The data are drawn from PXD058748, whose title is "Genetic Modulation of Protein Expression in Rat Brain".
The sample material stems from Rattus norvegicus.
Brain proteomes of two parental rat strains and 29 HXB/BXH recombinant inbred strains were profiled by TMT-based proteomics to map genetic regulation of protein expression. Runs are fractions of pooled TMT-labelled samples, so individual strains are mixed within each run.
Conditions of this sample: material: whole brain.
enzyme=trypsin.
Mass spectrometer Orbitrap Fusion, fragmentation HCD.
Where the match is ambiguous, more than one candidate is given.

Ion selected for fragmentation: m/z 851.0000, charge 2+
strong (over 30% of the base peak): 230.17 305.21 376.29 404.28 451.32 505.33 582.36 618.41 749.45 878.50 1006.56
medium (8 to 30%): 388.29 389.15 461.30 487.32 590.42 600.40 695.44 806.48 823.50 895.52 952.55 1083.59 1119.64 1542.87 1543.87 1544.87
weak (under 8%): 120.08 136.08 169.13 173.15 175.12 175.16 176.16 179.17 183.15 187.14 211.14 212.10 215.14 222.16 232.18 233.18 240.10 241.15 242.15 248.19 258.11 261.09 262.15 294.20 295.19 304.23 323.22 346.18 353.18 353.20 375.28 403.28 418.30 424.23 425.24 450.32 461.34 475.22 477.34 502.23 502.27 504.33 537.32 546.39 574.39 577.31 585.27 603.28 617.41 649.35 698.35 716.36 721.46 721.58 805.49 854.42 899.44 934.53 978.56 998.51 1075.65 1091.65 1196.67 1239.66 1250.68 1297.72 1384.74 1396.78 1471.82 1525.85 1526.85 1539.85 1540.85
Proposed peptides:
#1 [+304.2071]-VTLMEQLMK[+304.2071] [secure, 99%]
Modifications: a TMTpro tag on the N-terminus and a TMTpro tag on K9
Formula: C63[13C]14H135N13[15N]4O20S2
Precursor mass error: -0.4 ppm
Backbone bonds with an ion: 8 of 8
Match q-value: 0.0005
Stretches of unproven order: none
Peaks accounted for: 451.32 = y1; 582.36 = y2; 695.44 = y3; 823.50 = y4; 952.55 = y5; 1083.59 = y6; 1196.67 = y7; 1297.72 = y8; 404.28 = b1; 505.33 = b2; 618.41 = b3; 749.45 = b4; 878.50 = b5; 1006.56 = b6; 1119.64 = b7; 1250.68 = b8; 805.49 = y4-H2O; 806.48 = y4-NH3; 934.53 = y5-H2O; 487.32 = b2-H2O; 600.40 = b3-H2O; 376.29 = a1; 477.34 = a2; 590.42 = a3; 721.46 = a4; 978.56 = a6; 1091.65 = a7; 187.14 = internal TL-CO; 215.14 = internal TL; 240.10 = internal EQ-H2O; 242.15 = internal QL; 258.11 = internal EQ; 261.09 = internal ME; 346.18 = internal TLM; 389.15 = internal MEQ; 475.22 = internal TLME; 502.23 = internal LMEQ; 305.21 = tag ion